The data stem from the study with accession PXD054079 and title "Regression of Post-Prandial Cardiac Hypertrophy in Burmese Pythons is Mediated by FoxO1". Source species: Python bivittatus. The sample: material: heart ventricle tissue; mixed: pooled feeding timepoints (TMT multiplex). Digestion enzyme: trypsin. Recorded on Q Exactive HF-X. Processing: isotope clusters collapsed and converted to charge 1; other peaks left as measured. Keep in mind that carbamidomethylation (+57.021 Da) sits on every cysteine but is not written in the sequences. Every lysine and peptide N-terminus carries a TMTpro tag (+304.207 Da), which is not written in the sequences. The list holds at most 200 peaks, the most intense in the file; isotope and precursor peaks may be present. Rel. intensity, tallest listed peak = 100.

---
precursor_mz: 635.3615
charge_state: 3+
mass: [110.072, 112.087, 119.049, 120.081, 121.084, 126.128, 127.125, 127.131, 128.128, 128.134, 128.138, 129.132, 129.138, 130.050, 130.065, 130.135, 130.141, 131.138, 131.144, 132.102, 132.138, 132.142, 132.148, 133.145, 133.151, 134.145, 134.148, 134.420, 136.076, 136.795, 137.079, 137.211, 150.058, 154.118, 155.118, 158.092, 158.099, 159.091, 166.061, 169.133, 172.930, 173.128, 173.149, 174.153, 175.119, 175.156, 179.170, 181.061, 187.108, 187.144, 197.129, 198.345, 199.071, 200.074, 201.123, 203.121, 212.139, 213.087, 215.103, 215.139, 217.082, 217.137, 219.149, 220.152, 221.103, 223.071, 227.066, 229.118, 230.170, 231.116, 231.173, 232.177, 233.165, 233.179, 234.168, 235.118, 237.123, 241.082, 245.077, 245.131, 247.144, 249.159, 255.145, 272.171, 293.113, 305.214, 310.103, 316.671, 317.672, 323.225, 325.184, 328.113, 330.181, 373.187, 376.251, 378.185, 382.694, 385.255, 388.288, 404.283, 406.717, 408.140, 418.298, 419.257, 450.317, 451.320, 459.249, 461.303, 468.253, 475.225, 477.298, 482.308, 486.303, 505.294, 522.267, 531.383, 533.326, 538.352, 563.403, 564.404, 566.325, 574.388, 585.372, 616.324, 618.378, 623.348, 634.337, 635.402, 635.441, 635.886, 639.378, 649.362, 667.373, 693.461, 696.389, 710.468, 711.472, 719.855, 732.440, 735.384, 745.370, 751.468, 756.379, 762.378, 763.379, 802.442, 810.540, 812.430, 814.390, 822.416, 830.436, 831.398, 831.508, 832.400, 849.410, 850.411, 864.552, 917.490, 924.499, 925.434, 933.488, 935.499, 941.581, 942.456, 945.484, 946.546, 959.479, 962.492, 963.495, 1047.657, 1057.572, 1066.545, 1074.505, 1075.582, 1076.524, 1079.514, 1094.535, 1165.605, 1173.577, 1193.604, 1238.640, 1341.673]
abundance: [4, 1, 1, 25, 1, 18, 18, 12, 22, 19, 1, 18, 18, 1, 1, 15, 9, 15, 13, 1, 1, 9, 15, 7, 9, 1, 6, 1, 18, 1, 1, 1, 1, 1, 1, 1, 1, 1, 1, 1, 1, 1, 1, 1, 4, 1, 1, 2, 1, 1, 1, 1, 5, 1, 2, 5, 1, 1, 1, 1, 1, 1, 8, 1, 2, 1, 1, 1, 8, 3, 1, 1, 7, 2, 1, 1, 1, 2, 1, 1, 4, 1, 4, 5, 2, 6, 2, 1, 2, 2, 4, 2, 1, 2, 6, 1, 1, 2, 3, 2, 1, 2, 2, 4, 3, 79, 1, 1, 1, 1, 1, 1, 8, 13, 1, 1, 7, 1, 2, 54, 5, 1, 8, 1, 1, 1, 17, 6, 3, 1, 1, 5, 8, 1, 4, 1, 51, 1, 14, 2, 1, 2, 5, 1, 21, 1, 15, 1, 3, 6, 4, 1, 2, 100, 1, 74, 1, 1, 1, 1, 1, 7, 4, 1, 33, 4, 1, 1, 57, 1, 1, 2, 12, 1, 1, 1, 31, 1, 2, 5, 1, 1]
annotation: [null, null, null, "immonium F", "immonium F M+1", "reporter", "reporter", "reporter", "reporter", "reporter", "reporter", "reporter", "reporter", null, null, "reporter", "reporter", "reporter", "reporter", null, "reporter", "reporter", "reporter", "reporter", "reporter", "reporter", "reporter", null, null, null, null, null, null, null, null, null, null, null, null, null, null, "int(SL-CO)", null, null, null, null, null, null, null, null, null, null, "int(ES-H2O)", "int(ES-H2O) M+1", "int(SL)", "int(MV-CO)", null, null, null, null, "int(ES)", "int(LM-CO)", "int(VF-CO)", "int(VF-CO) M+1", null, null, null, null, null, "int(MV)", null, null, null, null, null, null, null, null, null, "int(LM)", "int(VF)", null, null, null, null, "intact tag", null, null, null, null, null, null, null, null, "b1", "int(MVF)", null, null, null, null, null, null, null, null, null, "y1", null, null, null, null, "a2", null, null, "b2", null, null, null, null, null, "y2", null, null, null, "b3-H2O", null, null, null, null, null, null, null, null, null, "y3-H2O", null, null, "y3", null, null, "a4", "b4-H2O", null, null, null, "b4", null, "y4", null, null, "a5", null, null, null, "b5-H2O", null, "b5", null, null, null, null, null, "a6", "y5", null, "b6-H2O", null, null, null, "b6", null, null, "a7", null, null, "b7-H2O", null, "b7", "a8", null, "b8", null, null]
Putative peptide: AEEESLMVFIK
Certainty: firm, 99%
Modified residues: only the fixed ones | Formula: C74[13C]14H144N14[15N]4O25S | Calculated monoisotopic mass: 1903.0622 Da | Error: +0.3 ppm | Explained intensity: 76% | Source protein: Solute carrier organic anion transporter family member (SLCO2A1, A0A9F5MTN2) | Species: Python bivittatus | Precursor neutral mass: 1903.063 Da | Residues whose order the peaks leave open: none